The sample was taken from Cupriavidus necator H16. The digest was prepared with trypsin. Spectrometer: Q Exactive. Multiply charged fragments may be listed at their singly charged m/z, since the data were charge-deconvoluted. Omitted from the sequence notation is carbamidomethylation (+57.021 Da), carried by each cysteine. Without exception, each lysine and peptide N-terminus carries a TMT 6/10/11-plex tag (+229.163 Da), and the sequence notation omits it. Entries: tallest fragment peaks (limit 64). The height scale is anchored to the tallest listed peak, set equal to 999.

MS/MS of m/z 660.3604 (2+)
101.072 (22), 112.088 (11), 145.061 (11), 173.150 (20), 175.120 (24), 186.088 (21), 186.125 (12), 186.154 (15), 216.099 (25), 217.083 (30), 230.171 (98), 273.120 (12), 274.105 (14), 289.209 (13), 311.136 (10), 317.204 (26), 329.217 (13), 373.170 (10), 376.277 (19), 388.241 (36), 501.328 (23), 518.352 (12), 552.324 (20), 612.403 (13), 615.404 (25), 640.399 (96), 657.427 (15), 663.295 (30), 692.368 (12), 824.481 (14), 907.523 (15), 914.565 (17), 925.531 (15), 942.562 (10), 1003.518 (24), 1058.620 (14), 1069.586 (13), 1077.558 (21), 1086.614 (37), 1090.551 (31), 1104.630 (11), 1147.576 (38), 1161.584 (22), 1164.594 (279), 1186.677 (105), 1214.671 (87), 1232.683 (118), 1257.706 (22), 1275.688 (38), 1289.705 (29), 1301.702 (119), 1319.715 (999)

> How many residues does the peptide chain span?
11 residues in total.

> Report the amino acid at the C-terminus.
S (serine).

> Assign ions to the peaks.
  663.295 y7
  1003.518 y10
  317.204 b1
  388.241 b2
  501.328 b3
  657.427 b4
  942.562 b7
  1086.614 b9
  1214.671 b10
  216.099 y2-H2O
  217.083 y2-NH3
  273.120 y3-H2O
  274.105 y3-NH3
  640.399 b4-NH3
  824.481 b6-NH3
  925.531 b7-NH3
  1069.586 b9-NH3
  289.209 a1
  914.565 a7
  1058.620 a9
  1186.677 a10
  1319.715 p
  101.072 imm(Q)
  112.088 imm(R-NH3)
  230.171 tag ion

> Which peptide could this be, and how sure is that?
SALRPSTSGQS
Match confidence: very strong

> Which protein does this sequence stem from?
fructose-bisphosphatase (PHG027, Q7WXT9), residues 211 to 221.

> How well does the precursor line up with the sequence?
The mass error is +1.4 ppm, as the calculated m/z is 660.3595.